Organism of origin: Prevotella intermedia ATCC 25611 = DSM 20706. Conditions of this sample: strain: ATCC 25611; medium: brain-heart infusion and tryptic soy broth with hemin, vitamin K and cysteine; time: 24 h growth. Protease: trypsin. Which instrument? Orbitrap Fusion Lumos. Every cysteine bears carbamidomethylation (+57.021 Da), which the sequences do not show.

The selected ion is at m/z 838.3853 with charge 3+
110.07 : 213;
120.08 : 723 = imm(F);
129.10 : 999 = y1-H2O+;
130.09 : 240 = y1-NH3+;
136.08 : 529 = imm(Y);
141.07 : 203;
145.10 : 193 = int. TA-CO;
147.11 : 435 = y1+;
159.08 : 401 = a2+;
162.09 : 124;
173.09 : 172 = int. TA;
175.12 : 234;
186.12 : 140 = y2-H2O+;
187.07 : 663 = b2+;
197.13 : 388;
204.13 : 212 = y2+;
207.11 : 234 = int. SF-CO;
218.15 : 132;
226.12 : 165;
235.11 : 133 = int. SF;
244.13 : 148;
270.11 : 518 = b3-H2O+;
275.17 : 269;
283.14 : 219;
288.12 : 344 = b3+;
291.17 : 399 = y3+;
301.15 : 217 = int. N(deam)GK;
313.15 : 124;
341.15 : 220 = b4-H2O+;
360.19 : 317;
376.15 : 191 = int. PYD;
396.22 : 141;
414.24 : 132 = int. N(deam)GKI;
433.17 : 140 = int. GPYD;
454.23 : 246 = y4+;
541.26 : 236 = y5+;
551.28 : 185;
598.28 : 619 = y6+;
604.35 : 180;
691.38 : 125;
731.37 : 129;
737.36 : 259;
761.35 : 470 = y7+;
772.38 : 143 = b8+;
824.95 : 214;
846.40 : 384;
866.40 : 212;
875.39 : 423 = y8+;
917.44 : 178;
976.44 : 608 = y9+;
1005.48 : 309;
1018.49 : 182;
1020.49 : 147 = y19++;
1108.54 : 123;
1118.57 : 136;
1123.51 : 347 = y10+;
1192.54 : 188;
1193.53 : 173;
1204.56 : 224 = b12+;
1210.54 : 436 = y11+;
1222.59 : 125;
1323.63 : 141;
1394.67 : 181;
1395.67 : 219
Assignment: GETAN(deam)GKIGPYDVSFTNYGSYSGK - 95%
Modifications: deamidation on N5 | Monoisotopic mass: 2512.1394 Da | Error: -2.1 ppm | Matched intensity: 64% | Bonds covered: 16 of 23 | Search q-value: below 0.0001 | Observed mass: 2512.134 Da | Order not fixed by the main ion series: G1-E2, A4-N5, G6-I8, G9-D12